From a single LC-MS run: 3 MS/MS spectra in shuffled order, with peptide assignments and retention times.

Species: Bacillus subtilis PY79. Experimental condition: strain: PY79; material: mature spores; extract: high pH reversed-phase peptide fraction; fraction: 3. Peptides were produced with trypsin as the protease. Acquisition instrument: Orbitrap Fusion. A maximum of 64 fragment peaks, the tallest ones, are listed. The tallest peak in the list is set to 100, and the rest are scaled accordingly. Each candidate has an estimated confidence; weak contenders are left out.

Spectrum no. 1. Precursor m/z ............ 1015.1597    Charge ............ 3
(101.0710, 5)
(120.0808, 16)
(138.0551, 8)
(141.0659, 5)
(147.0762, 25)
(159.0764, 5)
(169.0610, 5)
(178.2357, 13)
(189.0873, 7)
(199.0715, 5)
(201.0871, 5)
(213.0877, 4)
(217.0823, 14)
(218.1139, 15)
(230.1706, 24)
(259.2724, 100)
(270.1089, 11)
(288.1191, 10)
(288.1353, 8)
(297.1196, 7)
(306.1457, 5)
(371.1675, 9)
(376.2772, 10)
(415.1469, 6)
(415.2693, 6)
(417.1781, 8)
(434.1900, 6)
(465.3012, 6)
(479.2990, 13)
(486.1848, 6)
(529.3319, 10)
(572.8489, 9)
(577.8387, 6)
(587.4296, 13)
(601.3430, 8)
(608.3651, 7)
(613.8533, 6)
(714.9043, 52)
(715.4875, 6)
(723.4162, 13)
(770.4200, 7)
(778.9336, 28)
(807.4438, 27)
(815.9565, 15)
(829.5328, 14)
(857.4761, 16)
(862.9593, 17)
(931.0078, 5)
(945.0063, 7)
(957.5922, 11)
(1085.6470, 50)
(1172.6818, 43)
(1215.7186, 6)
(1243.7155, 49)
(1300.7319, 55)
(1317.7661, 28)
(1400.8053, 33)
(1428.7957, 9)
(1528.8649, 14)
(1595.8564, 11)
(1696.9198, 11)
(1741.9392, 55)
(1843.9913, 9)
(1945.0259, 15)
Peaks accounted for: y(1) 147.0762; y(2) 218.1139; y(4) 434.1900; b(1) 587.4296; b(2) 715.4875; b(3) 829.5328; b(3)²⁺ 415.2693; b(4) 957.5922; b(4)²⁺ 479.2990; b(5) 1085.6470; b(6) 1172.6818; b(7) 1243.7155; b(8) 1300.7319; b(9) 1428.7957; b(9)²⁺ 714.9043; b(10)²⁺ 778.9336; b(11)²⁺ 807.4438; b(12) 1741.9392; b(13)²⁺ 945.0063; y(2)-NH3 201.0871; b(6)-H2O²⁺ 577.8387; b(7)-NH3²⁺ 613.8533; b(10)-NH3²⁺ 770.4200; b(11)-H2O 1595.8564; b(12)-NH3²⁺ 862.9593; a(7) 1215.7186; a(9) 1400.8053; internal SA-H2O 141.0659; internal SA 159.0764; internal SE-CO 189.0873; internal SE-H2O 199.0715; internal SE 217.0823; internal GTE-H2O 270.1089; internal GTE 288.1191; internal FGT-H2O 288.1353; internal FGT 306.1457; internal QNQ 371.1675; Imm-Q 101.0710; Imm-F 120.0808; intact tag 230.1706
ID: [+229.1629]-K[+229.1629]QNQQSAGQQGQFGTEFASETDAQ
How sure: secure, 99%
Retention time: 47.8 min

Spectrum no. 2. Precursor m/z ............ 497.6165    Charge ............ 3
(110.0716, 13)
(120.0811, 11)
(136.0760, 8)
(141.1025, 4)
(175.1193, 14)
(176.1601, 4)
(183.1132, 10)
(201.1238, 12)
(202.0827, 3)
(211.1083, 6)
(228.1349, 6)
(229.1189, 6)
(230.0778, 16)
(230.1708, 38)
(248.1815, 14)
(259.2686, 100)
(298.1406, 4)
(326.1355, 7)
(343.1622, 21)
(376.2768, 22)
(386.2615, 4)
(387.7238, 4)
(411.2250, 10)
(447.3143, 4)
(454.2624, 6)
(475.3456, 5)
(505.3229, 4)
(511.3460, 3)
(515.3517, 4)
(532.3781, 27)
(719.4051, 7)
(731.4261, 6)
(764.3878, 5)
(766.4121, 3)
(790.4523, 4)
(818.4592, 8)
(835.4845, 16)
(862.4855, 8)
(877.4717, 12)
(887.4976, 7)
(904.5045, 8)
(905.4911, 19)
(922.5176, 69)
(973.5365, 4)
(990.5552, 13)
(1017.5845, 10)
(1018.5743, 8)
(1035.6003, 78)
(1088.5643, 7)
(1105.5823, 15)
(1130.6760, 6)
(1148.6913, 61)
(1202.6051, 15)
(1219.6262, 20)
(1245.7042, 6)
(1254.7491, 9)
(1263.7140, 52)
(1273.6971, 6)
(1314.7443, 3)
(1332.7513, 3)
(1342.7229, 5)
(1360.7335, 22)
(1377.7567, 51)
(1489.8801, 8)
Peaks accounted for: y(1) 175.1193; y(2) 532.3781; y(5) 835.4845; y(6) 922.5176; y(7) 1035.6003; y(8) 1148.6913; y(9) 1263.7140; y(10) 1377.7567; b(2) 228.1349; b(3) 343.1622; y(2)-NH3 515.3517; y(4)-NH3 731.4261; y(5)-NH3 818.4592; y(6)-H2O 904.5045; y(6)-NH3 905.4911; y(7)-H2O 1017.5845; y(7)-NH3 1018.5743; y(8)-H2O 1130.6760; y(9)-H2O 1245.7042; y(10)-NH3 1360.7335; b(2)-NH3 211.1083; b(3)-NH3 326.1355; internal LS-H2O 183.1132; internal LS 201.1238; internal ND-CO 202.0827; internal DL 229.1189; internal ND 230.0778; intact tag 230.1708
ID: INDLLSSSEK[+229.1629]R
How sure: secure, 99%
Retention time: 33.8 min

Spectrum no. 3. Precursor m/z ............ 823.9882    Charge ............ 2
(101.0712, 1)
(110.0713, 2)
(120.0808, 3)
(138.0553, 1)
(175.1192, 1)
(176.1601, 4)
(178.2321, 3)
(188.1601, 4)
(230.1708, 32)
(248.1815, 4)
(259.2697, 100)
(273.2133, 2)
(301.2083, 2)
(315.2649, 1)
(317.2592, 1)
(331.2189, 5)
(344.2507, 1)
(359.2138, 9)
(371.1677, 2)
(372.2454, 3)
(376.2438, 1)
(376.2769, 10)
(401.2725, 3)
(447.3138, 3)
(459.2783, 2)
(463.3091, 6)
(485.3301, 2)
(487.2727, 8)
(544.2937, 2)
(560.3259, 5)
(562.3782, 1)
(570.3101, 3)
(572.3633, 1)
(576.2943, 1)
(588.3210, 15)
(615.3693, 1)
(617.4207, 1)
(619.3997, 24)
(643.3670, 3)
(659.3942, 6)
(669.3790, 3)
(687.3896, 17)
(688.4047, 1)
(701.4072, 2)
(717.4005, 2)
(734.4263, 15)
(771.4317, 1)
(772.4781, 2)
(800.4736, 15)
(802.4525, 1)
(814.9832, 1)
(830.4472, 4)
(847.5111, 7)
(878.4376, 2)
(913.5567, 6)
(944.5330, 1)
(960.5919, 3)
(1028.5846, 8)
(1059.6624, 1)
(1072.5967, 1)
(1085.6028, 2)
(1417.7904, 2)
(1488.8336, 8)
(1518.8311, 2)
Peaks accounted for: y(1) 376.2769; y(2) 463.3091; y(3) 562.3782; y(4) 619.3997; y(5) 734.4263; y(6) 847.5111; y(7) 960.5919; y(8) 1059.6624; b(1) 359.2138; b(2) 487.2727; b(3) 588.3210; b(4) 687.3896; b(5) 800.4736; b(6) 913.5567; b(7) 1028.5846; b(8) 1085.6028; y(5)-NH3 717.4005; b(3)-H2O 570.3101; b(4)-H2O 669.3790; a(1) 331.2189; a(2) 459.2783; a(3) 560.3259; a(4) 659.3942; a(5) 772.4781; precursor-H2O²⁺ 814.9832; Imm-Q 101.0712; intact tag 230.1708
ID: [+229.1629]-EQTVIIN[+0.9840]GVSK[+229.1629]
How sure: secure, 99%
Retention time: 51.3 min